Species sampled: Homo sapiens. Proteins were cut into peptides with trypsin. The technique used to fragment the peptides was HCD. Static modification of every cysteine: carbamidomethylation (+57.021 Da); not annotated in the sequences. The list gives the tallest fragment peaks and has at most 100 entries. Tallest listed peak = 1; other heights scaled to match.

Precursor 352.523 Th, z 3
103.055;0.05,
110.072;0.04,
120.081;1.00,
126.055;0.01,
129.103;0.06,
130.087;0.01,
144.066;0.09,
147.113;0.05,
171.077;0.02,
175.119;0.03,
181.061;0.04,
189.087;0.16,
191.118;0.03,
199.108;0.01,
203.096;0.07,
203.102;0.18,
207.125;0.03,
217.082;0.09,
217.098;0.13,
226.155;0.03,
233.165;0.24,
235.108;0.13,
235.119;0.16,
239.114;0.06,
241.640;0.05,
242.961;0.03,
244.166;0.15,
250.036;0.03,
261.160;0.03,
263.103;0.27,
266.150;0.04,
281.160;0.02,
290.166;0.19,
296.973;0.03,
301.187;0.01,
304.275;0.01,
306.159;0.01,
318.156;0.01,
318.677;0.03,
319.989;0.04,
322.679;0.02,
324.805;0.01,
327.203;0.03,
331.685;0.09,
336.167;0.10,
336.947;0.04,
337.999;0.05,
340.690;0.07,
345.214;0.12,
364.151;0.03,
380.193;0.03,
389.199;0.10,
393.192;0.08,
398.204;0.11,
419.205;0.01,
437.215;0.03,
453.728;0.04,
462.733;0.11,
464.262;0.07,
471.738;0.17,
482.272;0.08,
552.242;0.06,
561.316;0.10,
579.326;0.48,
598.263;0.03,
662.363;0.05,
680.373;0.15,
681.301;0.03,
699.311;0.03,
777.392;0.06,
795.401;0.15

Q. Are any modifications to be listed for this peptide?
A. No.

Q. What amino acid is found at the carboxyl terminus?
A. That is lysine (K).

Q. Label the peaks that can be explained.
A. H immonium 110.072; F immonium 120.081; y1-H2O 129.103; y1-NH3 130.087; y1 147.113; internal DT-CO 189.087; internal TP 199.108; internal PH-CO 207.125; internal DT 217.082; y2-H2O 226.155; a2 233.165; internal FD-CO 235.108; internal PH 235.119; internal HT 239.114; y4²⁺ 241.640; y2 244.166; b2 261.160; internal FD 263.103; y5-H2O²⁺ 281.160; y5²⁺ 290.166; internal TPH-H2O 318.156; y3-H2O 327.203; y6-H2O²⁺ 331.685; internal TPH 336.167; y6²⁺ 340.690; y3 345.214; internal FDT 364.151; y7-H2O²⁺ 389.199; y7²⁺ 398.204; internal TPHT 437.215; y8-H2O²⁺ 462.733; y4-H2O 464.262; y8²⁺ 471.738; y4 482.272; y5-H2O 561.316; y5 579.326; y6-H2O 662.363; y6 680.373; y7-H2O 777.392; y7 795.401

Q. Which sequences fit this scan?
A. LFDTPHTPK [0.99]

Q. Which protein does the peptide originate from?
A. Wee1-like protein kinase (WEE1, P30291), residues 184 to 192.

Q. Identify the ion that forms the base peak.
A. That peak, m/z 120.081, is F immonium: the immonium ion of phenylalanine.

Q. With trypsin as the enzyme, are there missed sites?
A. Zero missed sites.